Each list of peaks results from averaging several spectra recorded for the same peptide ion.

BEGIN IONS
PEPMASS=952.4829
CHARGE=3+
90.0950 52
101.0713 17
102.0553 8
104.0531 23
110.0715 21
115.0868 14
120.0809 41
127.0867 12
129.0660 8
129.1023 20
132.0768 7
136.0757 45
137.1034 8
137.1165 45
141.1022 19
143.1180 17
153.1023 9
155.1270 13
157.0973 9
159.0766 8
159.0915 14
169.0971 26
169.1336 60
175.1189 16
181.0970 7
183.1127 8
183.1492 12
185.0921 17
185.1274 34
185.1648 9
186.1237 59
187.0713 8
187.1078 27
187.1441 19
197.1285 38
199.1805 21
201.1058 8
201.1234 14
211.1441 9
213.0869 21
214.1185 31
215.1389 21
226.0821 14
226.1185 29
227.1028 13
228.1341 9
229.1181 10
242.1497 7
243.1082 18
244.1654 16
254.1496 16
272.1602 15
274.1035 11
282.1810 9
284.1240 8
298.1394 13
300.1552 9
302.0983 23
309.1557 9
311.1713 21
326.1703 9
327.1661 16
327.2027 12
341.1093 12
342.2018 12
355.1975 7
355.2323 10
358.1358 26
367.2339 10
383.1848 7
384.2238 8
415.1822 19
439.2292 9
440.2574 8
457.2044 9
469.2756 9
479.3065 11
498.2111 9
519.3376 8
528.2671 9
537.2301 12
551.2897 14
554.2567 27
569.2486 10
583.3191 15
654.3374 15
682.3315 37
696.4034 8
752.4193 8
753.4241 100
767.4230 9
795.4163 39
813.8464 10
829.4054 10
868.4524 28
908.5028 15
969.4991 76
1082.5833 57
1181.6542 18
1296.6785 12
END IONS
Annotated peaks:
159.0766 → y1-17
272.1602 → y2-17
969.4991 → y18-17^2
1082.5833 → y20-17^2
243.1082 → b2-18
358.1358 → b3-18
654.3374 → b12-18^2
101.0713 → Imm-Q
104.0531 → Imm-M
Call: MK(deam)DDAIIILDPVNQDVITDGLNN(deam)GIR(cit)
Reliability: possible, 45%
Alternatives: MK(deam)DDAIIILDPVNQDVITDGLN(deam)NGIR(cit) (unlikely, 5%); another sequence or form (possible, 50%)

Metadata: The sample comes from Escherichia coli. Fragmentation method: HCD.